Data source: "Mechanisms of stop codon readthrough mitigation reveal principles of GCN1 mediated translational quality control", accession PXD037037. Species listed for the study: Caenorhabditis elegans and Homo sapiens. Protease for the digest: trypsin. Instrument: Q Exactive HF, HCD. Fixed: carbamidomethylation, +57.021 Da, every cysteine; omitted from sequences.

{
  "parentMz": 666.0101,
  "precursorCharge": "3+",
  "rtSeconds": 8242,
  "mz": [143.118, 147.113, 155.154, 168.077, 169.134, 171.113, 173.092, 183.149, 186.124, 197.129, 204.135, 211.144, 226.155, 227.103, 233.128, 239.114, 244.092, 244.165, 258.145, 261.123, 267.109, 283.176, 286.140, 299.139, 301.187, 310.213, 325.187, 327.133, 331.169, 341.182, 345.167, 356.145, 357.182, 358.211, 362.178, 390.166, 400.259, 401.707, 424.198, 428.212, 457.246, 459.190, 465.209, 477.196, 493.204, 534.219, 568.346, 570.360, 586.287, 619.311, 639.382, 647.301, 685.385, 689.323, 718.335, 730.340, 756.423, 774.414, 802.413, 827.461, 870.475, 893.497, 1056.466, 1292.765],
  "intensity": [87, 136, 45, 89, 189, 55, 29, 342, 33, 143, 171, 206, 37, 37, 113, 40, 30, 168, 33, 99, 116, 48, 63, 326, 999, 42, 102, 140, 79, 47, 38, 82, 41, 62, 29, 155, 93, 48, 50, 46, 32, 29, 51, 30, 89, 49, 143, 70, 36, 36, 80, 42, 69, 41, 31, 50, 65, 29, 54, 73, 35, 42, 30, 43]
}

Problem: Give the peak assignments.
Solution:
147.11 → y1
186.12 → y2-H2O
204.14 → y2
244.09 → ADG internal
258.15 → SGI internal
283.18 → y3-H2O
286.14 → DGL internal
299.14 → a2
301.19 → y3
310.21 → LVP internal
327.13 → b2
390.17 → PYE internal
400.26 → y4
457.25 → YPVP internal
477.20 → PYES internal
534.22 → PYESG internal
570.36 → y6
586.29 → PVPYE internal
647.30 → PYESGI internal
685.39 → y7
756.42 → y8
827.46 → y9
1056.47 → b9

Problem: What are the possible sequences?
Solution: YYPVPYESGIAADGLVPGK (high, 99%)

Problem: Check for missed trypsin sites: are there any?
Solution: Zero missed sites.

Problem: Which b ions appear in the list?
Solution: b2 and b9.